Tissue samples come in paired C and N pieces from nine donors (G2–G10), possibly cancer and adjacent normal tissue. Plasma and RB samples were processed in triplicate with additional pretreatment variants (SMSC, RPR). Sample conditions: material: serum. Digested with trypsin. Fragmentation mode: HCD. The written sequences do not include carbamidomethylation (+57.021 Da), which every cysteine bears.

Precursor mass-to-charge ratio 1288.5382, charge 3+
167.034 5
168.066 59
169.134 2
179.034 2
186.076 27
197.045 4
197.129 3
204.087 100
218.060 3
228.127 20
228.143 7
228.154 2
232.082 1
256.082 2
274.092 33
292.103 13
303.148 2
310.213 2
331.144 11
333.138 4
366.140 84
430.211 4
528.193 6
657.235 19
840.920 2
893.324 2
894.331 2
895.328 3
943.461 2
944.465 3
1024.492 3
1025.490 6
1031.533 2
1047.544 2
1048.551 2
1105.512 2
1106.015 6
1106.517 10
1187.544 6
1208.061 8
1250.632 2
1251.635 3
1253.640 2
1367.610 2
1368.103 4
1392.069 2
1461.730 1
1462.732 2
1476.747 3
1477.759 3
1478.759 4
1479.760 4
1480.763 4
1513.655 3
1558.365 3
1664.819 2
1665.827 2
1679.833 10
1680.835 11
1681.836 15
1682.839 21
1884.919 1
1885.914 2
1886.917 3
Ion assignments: y9 1047.544; b2 +CG 218.060; b3 +L 331.144; b4 +V 430.211; a3 303.148; HexNAc-2H2O 168.066; HexNAc-H2O 186.076; HexNAc 204.087; HexHexNAc 366.140; Hex2HexNAc 528.193; Y0 1476.747; Y1 1679.833; int VP-CO 169.134; int VP 197.129; int LVP 310.213; y9 iso1 1048.551; Y0 iso1 1477.759; Y0 iso2 1478.759; Y0 iso3 1479.760; Y1 iso1 1680.835; Y1 iso2 1681.836; Y1 iso3 1682.839
Interpretation: CGLVPVLAENYNK plus an N-glycan near 2385 Da; its composition is open, taking the precursor as the M+2 isotope peak
Est. probability: 0.90